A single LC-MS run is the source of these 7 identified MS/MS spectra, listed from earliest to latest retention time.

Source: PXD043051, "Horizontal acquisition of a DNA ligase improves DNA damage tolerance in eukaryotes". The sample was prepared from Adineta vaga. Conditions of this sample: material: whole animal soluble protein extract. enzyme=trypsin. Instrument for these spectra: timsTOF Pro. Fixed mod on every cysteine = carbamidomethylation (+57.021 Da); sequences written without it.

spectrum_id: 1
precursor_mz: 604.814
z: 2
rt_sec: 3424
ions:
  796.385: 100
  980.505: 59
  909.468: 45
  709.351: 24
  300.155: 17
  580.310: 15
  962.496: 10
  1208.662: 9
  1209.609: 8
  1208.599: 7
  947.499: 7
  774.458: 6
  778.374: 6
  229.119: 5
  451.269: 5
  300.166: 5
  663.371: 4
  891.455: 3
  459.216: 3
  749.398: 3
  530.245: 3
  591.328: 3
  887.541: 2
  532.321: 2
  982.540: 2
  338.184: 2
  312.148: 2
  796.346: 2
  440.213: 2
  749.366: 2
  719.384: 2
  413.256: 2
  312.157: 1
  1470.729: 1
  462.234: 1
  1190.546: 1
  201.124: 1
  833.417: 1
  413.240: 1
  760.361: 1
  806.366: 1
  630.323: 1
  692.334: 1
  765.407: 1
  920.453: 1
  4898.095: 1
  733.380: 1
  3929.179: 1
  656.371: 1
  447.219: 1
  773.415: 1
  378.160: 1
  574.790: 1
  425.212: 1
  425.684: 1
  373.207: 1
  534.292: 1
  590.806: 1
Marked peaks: 796.39 [y6] | 980.51 [y8] | 909.47 [y7] | 709.35 [y5] | 300.16 [b3] | 580.31 [y4] | 962.50 [y8-H2O] | 778.37 [y6-H2O] | 229.12 [b2] | 451.27 [y3] | 891.46 [y7-H2O] | 338.18 [y2] | 201.12 [a2] | 413.24 [b4] | 692.33 [y5-NH3]
Possible peptides:
1) DIALSEELYR, probability 99%
Theoretical neutral mass: 1207.6085 Da; Order not fixed by the main ion series: D1-I2, Y9-R10

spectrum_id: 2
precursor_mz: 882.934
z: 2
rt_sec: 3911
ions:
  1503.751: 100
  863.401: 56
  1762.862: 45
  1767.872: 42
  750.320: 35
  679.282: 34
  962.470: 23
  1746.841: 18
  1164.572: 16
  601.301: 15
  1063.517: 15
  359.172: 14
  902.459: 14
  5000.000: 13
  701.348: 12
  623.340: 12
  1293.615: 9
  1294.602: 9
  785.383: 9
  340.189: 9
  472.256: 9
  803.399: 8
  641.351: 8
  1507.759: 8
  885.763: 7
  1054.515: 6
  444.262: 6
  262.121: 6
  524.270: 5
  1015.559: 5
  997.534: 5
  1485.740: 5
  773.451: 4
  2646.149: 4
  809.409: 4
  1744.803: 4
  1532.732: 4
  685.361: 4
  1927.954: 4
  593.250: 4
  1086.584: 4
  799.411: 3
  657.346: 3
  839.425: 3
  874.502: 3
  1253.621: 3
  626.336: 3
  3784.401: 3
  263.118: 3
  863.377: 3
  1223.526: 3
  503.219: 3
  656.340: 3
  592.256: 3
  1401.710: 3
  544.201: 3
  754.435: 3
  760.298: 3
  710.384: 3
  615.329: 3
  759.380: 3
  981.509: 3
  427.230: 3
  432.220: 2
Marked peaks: 1503.75 [y14] | 863.40 [y8] | 750.32 [y7] | 679.28 [y6] | 962.47 [y9] | 1164.57 [y11] | 601.30 [b5] | 1063.52 [y10] | 359.17 [b3] | 902.46 [b8] | 1293.62 [y12] | 785.38 [b7-H2O] | 340.19 [PIE internal] | 472.26 [b4] | 803.40 [b7] | 641.35 [PIETTV internal] | 444.26 [a4] | 262.12 [b2] | 1015.56 [b9] | 997.53 [b9-H2O] | 1485.74 [y14-H2O] | 809.41 [y15++] | 1086.58 [b10] | 592.26 [y5] | 432.22 [y4]
Possible peptides:
1) FNPIETTVLASCAADR, probability 99%
Theoretical neutral mass: 1763.8512 Da; Order not fixed by the main ion series: A13-R16

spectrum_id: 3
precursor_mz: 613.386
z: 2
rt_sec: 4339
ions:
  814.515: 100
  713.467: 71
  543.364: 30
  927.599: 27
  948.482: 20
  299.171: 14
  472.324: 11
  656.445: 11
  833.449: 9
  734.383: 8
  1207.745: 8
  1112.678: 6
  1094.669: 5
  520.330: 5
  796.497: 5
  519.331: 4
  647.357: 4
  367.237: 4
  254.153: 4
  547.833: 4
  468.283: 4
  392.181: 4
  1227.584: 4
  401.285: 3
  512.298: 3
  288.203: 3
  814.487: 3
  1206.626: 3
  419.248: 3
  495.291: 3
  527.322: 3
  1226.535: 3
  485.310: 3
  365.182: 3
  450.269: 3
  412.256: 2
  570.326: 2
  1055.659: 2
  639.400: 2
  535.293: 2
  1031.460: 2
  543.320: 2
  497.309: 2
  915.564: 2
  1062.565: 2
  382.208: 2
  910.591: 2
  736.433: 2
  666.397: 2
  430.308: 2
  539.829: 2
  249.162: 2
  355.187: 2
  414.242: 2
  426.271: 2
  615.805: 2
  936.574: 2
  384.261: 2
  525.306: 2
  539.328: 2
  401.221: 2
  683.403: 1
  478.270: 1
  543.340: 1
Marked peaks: 814.52 [y8] | 713.47 [y7] | 543.36 [y5] | 927.60 [y9] | 299.17 [b3] | 472.32 [y4] | 656.45 [y6] | 1112.68 [y11] | 1094.67 [y11-H2O] | 796.50 [y8-H2O] | 519.33 [y10-H2O++] | 547.83 [y11-H2O++] | 401.29 [y3] | 288.20 [y2] | 495.29 [b5-H2O] | 412.26 [b4] | 570.33 [b6] | 1055.66 [y10] | 736.43 [b8-H2O] | 384.26 [y3-NH3] | 683.40 [b7]
Possible peptides:
1) LGQLTGIAAILR, probability 99%
Theoretical neutral mass: 1224.7554 Da; Order not fixed by the main ion series: L11-R12

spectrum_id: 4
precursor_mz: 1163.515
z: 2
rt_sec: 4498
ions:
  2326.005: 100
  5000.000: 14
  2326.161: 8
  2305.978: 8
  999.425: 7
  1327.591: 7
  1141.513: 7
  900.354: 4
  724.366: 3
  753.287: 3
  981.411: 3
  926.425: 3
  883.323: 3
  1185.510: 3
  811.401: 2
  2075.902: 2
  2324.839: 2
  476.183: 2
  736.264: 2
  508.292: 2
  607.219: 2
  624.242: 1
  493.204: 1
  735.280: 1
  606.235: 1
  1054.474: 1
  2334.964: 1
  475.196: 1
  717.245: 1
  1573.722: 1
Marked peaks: 2326.01 [prec] | 999.43 [b9] | 1327.59 [y11] | 1141.51 [y10] | 900.35 [b8] | 724.37 [y6] | 753.29 [b7] | 981.41 [b9-H2O] | 926.43 [y8] | 883.32 [b8-NH3] | 1185.51 [b10] | 811.40 [y7] | 2075.90 [y18] | 476.18 [b5-NH3] | 736.26 [b7-NH3] | 508.29 [y4] | 607.22 [b6-NH3] | 624.24 [b6] | 493.20 [b5] | 735.28 [b7-H2O] | 606.24 [b6-H2O] | 1054.47 [y9] | 475.20 [b5-H2O] | 1573.72 [y13]
Possible peptides:
1) SYGNAMEFVWSQDSSEYAVR, probability 99%
Theoretical neutral mass: 2325.0008 Da; Order not fixed by the main ion series: S1-Y2, G3-A5, S15-E16, Y17-R20

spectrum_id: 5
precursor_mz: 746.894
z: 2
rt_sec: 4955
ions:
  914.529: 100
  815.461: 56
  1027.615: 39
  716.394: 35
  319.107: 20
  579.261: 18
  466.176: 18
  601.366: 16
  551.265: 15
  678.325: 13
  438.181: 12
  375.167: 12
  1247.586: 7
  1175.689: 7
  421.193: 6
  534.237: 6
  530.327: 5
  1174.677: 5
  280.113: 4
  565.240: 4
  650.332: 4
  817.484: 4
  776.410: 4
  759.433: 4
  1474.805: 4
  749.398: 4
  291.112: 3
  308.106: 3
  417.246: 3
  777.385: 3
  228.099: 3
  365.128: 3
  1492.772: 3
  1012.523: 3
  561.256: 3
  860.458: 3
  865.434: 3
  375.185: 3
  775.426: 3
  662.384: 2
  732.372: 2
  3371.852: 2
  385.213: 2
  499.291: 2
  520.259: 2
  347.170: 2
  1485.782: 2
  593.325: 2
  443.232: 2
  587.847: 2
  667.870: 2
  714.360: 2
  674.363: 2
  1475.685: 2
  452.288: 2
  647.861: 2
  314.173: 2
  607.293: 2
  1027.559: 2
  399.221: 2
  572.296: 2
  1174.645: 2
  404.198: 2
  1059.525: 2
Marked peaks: 914.53 [y8] | 815.46 [y7] | 1027.62 [y9] | 716.39 [y6] | 319.11 [b3] | 579.26 [b5] | 466.18 [b4] | 601.37 [y5] | 551.27 [a5] | 678.33 [b6] | 438.18 [a4] | 1175.69 [y10 iso1] | 421.19 [CFI internal] | 530.33 [y4] | 1174.68 [y10] | 280.11 [CF-CO internal] | 650.33 [a6] | 749.40 [a7] | 291.11 [a3] | 308.11 [CF internal] | 417.25 [y3] | 777.39 [b7] | 365.13 [GCF internal] | 1492.77 [prec] | 561.26 [b5-H2O] | 520.26 [CFIV internal] | 587.85 [y10++] | 667.87 [y11++] | 314.17 [VVD internal] | 399.22 [VDAL internal]
Possible peptides:
1) TGCFIVVDALLER, probability 99%
Theoretical neutral mass: 1491.7756 Da; Order not fixed by the main ion series: T1-G2, L11-R13

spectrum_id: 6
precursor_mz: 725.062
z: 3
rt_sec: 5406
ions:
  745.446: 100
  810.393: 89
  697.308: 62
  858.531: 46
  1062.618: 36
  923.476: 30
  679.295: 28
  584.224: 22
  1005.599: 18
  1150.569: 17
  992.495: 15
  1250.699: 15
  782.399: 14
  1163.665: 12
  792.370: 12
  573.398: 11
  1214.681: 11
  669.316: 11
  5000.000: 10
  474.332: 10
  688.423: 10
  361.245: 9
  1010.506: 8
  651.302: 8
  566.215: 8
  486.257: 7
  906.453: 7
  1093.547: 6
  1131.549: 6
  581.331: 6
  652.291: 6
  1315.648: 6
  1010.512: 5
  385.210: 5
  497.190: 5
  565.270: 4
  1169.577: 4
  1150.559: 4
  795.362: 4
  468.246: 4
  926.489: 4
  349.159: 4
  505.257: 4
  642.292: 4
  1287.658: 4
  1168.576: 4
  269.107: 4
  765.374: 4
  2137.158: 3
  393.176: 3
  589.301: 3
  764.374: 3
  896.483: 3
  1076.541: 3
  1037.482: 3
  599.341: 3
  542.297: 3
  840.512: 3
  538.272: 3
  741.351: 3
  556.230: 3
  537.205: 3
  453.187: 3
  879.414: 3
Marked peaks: 745.45 [y7] | 810.39 [b7] | 697.31 [b6] | 858.53 [y8] | 1062.62 [y10] | 923.48 [b8] | 679.30 [b6-H2O] | 584.22 [b5] | 1005.60 [y9] | 1150.57 [b11-H2O] | 992.50 [b9-H2O] | 1250.70 [y12] | 782.40 [a7] | 1163.67 [y11] | 573.40 [y5] | 669.32 [a6] | 474.33 [y4] | 688.42 [y6] | 361.25 [y3] | 1010.51 [b9] | 566.22 [b5-H2O] | 906.45 [b8-NH3] | 1093.55 [b10-H2O] | 1315.65 [b12] | 385.21 [LGDV internal] | 497.19 [b4] | 1169.58 [b11 iso1] | 349.16 [b6++] | 1287.66 [a12] | 1168.58 [b11] | 269.11 [b2] | 393.18 [STGF internal] | 840.51 [y8-H2O] | 556.23 [a5] | 453.19 [HNNS internal]
Possible peptides:
1) MHNNSLLLSTGFLGDVLTLK, probability 99%
Theoretical neutral mass: 2172.1613 Da; Order not fixed by the main ion series: M1-H2, T18-K20

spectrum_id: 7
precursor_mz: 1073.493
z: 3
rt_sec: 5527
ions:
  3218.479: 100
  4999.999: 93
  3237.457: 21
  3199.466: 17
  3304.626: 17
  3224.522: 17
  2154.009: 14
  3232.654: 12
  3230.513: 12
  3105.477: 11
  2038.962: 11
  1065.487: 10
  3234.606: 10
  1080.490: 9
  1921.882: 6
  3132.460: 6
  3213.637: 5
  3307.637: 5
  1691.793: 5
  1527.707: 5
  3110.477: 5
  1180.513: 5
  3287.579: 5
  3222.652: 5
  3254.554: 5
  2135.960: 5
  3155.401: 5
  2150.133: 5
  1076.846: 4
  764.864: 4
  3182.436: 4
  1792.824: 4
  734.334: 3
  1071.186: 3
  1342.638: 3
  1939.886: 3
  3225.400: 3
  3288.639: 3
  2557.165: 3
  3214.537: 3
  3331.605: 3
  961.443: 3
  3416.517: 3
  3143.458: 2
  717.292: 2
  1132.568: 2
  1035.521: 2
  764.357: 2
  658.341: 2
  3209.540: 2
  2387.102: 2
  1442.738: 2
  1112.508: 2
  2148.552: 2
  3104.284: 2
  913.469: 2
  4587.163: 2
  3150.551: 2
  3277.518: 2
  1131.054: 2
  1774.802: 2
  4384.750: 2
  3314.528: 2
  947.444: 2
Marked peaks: 3218.48 [prec] | 2154.01 [b17] | 2038.96 [b16] | 1065.49 [y9] | 1921.88 [b15-H2O] | 1691.79 [b13] | 1527.71 [y13] | 1180.51 [y10] | 2135.96 [b17-H2O] | 764.86 [b12++] | 1792.82 [b14] | 734.33 [y6] | 1342.64 [b11] | 1939.89 [b15] | 961.44 [b15-H2O++] | 717.29 [y6-NH3] | 764.36 [y13++] | 1774.80 [b14-H2O]
Possible peptides:
1) QREHEATFTEIWYTFVDPYATDVDER, probability 90%
Theoretical neutral mass: 3217.4629 Da; Order not fixed by the main ion series: Q1-I11, P18-A20, T21-R26